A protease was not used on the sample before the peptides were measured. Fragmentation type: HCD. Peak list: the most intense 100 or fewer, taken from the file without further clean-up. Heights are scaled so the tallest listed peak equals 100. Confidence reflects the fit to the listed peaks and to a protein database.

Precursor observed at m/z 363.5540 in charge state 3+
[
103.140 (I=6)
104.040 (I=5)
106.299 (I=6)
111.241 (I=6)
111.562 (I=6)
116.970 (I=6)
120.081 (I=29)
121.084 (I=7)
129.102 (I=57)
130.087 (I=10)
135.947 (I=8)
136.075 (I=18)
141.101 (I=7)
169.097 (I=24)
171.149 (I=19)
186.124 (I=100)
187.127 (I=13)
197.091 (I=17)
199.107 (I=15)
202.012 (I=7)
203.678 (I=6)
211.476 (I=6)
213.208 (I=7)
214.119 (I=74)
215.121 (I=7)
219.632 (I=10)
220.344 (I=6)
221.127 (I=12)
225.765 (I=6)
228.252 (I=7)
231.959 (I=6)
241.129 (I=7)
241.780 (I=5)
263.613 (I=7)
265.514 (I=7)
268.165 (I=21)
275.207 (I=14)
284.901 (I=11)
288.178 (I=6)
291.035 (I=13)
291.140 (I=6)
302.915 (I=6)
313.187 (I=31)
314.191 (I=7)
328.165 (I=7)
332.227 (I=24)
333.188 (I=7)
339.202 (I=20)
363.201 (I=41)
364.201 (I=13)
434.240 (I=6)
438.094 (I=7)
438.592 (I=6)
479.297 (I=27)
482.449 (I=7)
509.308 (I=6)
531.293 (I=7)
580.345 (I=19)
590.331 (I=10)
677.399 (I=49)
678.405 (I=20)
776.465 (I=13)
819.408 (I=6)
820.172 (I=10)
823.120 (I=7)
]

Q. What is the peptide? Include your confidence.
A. VNVVPTFGKK
Certainty: confident

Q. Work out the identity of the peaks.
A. 186.124 (a2) | 214.119 (b2) | 129.102 (y1-H2O) | 677.399 (y6) | 313.187 (b3) | 120.081 (immonium F) | 479.297 (y4) | 332.227 (y3) | 339.202 (y6++) | 678.405 (y6 iso1) | 580.345 (y5) | 197.091 (b2-NH3) | 199.107 (internal PT) | 275.207 (y2) | 187.127 (a2 iso1) | 776.465 (y7) | 130.087 (y1-NH3) | 121.084 (immonium F iso1) | 215.121 (b2 iso1) | 314.191 (b3 iso1) | 531.293 (internal PTFGK) | 434.240 (internal TFGK) | 509.308 (b5)

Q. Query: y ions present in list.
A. y2, y3, y4, y5, y6 and y7.

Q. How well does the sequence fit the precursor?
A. Using the theoretical m/z of 363.5536, one obtains an error of +1.1 ppm.

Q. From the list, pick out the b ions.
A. b2, b3 and b5.

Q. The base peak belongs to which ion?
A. m/z 186.124, ion a2, the first 2 residues (VN), charge 1+, minus CO.